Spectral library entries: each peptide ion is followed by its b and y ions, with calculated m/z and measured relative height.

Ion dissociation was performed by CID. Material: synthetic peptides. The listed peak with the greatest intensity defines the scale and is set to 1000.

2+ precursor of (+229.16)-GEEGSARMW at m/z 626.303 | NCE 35
205.097 | 57 y1; 287.192 | 29 b1; 336.138 | 86 y2; 416.234 | 229 b2; 458.738 | 1000 b7++; 492.239 | 43 y3; 524.258 | 200 b8++; 545.277 | 371 b3
563.276 | 57 y4; 602.298 | 157 b4; 650.308 | 43 y5; 689.330 | 157 b5; 707.329 | 443 y6; 760.367 | 157 b6; 836.372 | 229 y7; 965.415 | 43 y8

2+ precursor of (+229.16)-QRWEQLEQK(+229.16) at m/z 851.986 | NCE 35
358.229 | 83 b1; 376.276 | 333 y1; 415.230 | 21 b4++; 479.259 | 10 b5++; 504.334 | 781 y2; 514.330 | 219 b2; 600.322 | 73 b7++; 633.377 | 271 y3
664.351 | 156 b8++; 673.375 | 281 y8++; 700.409 | 125 b3; 746.461 | 156 y4; 829.452 | 1000 b4; 874.520 | 500 y5; 957.510 | 135 b5; 1003.562 | 146 y6
1070.594 | 198 b6; 1189.641 | 438 y7; 1199.637 | 990 b7; 1327.696 | 344 b8; 1345.743 | 365 y8

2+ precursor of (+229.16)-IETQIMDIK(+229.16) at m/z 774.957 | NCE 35
343.254 | 110 b1; 376.276 | 220 y1; 472.297 | 220 b2; 488.789 | 40 y6++; 489.360 | 950 y2; 573.345 | 90 b3; 604.387 | 130 y3; 701.403 | 280 b4
735.427 | 250 y4; 814.487 | 230 b5; 848.511 | 190 y5; 945.528 | 120 b6; 976.570 | 60 y6; 1060.555 | 1000 b7; 1077.618 | 250 y7; 1173.639 | 130 b8
1206.660 | 180 y8

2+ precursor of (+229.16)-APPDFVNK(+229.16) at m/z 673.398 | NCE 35
301.207 | 240 b1; 376.276 | 40 y1; 398.260 | 10 b2; 474.771 | 60 y6++; 490.319 | 90 y2; 523.298 | 1000 y7++; 589.387 | 40 y3; 610.340 | 280 b4
736.456 | 320 y4; 757.408 | 20 b5; 851.482 | 30 y5; 856.477 | 20 b6; 948.535 | 50 y6; 970.520 | 10 b7; 1045.588 | 480 y7

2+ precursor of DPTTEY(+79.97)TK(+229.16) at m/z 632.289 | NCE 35
213.087 | 40 b2; 314.135 | 240 b3; 376.276 | 810 y1; 415.182 | 90 b4; 425.201 | 100 y4++; 475.725 | 280 y5++; 477.323 | 890 y2; 526.249 | 750 y6++
544.225 | 320 b5; 574.776 | 510 y7++; 720.353 | 1000 y3; 787.255 | 340 b6; 849.396 | 290 y4; 888.302 | 140 b7; 950.443 | 670 y5; 1051.491 | 90 y6

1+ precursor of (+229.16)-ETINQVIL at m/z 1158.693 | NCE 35
359.213 | 20 b1; 460.260 | 50 b2; 573.345 | 90 b3; 687.387 | 120 b4; 815.446 | 520 b5; 914.514 | 1000 b6; 1027.599 | 930 b7

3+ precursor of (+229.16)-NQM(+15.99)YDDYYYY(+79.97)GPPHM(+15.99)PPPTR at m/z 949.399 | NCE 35
344.213 | 20 b1; 373.219 | 30 y3; 426.213 | 40 y7++; 470.272 | 70 y4; 472.272 | 50 b2; 474.740 | 40 y8++; 523.266 | 360 y9++; 551.777 | 250 y10++
567.325 | 1000 y5; 619.307 | 80 b3; 673.292 | 80 y11++; 714.360 | 160 y6; 754.823 | 20 y12++; 782.370 | 80 b4; 836.355 | 40 y13++; 851.419 | 60 y7
897.397 | 160 b5; 917.887 | 390 y14++; 975.400 | 90 y15++; 1012.424 | 190 b6; 1032.914 | 20 y16++; 1045.525 | 210 y9; 1066.919 | 380 b14++; 1102.546 | 260 y10
1114.445 | 40 y17++; 1140.436 | 870 b15++; 1175.488 | 190 b7; 1188.963 | 30 b16++; 1237.489 | 30 b17++; 1336.539 | 40 b19++; 1338.551 | 150 b8; 1345.576 | 120 y11
1501.614 | 110 b9; 1508.639 | 40 y12; 1744.644 | 130 b10; 1801.665 | 120 b11